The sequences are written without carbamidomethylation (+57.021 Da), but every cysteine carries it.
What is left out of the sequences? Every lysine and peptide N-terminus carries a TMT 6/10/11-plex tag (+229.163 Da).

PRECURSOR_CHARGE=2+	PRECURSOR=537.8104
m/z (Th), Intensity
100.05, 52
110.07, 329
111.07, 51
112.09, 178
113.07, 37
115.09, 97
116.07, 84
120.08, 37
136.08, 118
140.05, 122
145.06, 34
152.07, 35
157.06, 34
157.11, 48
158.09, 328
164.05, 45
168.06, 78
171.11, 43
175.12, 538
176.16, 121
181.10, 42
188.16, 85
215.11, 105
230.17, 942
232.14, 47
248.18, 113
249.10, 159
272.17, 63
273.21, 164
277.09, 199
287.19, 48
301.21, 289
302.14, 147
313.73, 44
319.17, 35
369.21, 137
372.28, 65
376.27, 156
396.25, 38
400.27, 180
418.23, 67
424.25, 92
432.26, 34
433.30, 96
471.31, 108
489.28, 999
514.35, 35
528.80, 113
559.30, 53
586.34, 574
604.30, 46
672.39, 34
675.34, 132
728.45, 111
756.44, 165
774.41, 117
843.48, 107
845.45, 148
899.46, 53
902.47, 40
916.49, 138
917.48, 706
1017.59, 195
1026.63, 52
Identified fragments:
mz,ion
175.12,y1
232.14,y2
319.17,y3
432.26,y4
489.28,y5
604.30,y6
675.34,y7
774.41,y8
301.21,b1
400.27,b2
471.31,b3
586.34,b4
756.44,b6
843.48,b7
157.11,y1-H2O
158.09,y1-NH3
215.11,y2-NH3
302.14,y3-NH3
273.21,a1
372.28,a2
728.45,a6
528.80,p-H2O²⁺
145.06,internal SG
171.11,internal VA
112.09,immonium R-NH3
230.17,whole tag
Peptide candidates: {"AVADGLSGR": 0.99}
PTMs: only the fixed ones; Calculated mass: 1073.6032 Da; Matched intensity: 58%; Neutral mass: 1073.606 Da; Residues the ladder does not order: none

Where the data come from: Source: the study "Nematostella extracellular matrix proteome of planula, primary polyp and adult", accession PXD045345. Biological source: Nematostella vectensis. Sample conditions: material: decellularized mesoglea (extracellular matrix). Digestion protease: trypsin. Source instrument: Q Exactive.